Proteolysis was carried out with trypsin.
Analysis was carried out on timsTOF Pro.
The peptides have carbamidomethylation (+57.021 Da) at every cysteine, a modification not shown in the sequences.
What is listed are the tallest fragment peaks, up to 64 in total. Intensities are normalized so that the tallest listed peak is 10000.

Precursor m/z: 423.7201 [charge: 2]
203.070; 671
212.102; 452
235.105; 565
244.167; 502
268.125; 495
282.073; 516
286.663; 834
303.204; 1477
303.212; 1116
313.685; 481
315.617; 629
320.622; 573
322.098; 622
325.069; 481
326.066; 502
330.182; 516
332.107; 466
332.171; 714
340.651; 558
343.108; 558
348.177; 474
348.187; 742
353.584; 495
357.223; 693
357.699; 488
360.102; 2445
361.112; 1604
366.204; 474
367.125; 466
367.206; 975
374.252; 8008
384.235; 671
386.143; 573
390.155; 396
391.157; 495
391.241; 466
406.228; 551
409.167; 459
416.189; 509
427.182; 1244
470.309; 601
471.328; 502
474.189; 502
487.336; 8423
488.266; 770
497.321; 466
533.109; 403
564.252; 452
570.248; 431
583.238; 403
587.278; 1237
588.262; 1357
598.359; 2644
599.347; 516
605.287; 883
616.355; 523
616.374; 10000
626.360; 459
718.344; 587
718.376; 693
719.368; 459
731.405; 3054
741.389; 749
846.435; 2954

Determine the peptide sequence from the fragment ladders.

The 2+ precursor ion, m/z 423.7201, has neutral mass 845.426 Da.

y ladder (C-terminus first), start = water + proton (19.018):
y2 303.212: +284.194 = perhaps K + R (order unknown)
y3 374.252: +71.040 = A
y4 487.336: +113.084 = L/I
y5 616.374: +129.038 = E
y6 731.405: +115.031 = D
Subtract the last y ion from the whole peptide (MH+): 115.03 = D

So far the sequence reads DDELA[284.194 Da], with masses in place of the unread parts. I and L are not distinguished.

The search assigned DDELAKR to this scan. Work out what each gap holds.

- KR: calculated 284.196, observed 284.194
Calculated mass 845.424 Da; observed 845.426 Da.

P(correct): 98%
Annotation:
203.070,a2
244.167,y4^2
303.212,y2
332.107,a3
357.223,y3-NH3
357.699,y6-NH3^2
360.102,b3
366.204,y6^2
374.252,y3
470.309,y4-NH3
487.336,y4
598.359,y5-H2O
599.347,y5-NH3
616.374,y5
731.405,y6